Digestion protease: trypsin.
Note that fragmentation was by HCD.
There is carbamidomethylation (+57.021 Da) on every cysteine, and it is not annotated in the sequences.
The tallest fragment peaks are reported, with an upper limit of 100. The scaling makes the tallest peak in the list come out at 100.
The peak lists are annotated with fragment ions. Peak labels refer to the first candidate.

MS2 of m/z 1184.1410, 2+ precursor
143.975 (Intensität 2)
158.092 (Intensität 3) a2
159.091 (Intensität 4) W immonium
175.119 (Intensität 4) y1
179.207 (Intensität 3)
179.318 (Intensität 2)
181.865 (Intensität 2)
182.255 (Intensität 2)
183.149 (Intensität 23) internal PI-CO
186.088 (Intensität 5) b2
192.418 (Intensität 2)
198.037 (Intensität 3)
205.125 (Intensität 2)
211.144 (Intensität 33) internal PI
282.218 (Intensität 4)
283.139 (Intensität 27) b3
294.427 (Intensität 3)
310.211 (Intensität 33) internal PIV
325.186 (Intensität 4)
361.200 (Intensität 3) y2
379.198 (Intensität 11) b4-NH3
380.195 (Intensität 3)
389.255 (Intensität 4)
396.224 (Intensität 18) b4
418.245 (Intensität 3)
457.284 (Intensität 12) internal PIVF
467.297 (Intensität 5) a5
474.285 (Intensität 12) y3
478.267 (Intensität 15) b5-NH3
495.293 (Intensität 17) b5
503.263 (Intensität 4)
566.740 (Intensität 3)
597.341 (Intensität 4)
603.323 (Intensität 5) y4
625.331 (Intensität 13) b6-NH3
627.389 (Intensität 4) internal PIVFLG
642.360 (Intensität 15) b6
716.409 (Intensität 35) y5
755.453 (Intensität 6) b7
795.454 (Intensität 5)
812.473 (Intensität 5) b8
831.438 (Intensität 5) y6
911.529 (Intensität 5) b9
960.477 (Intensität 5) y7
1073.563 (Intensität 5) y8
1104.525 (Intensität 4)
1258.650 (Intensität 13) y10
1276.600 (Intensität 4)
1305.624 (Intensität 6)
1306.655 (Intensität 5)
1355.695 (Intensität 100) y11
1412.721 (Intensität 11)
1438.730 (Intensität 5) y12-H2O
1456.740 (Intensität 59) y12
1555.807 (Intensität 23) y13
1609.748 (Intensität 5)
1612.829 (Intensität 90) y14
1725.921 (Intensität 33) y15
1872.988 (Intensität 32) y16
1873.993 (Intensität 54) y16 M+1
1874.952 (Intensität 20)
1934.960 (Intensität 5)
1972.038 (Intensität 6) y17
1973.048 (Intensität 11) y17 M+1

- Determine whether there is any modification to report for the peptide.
  No.

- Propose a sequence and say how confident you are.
    NAPIVFLGVTPGQIEDLELWR (99%)

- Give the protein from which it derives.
  Uncharacterized protein (B9G79_01720, A0A1Z3N4H1, Bdellovibrio bacteriovorus), residues 58 to 78.

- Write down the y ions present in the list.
  y1, y2, y3, y4, y5, y6, y7, y8, y10, y11, y12, y13, y14, y15, y16 and y17.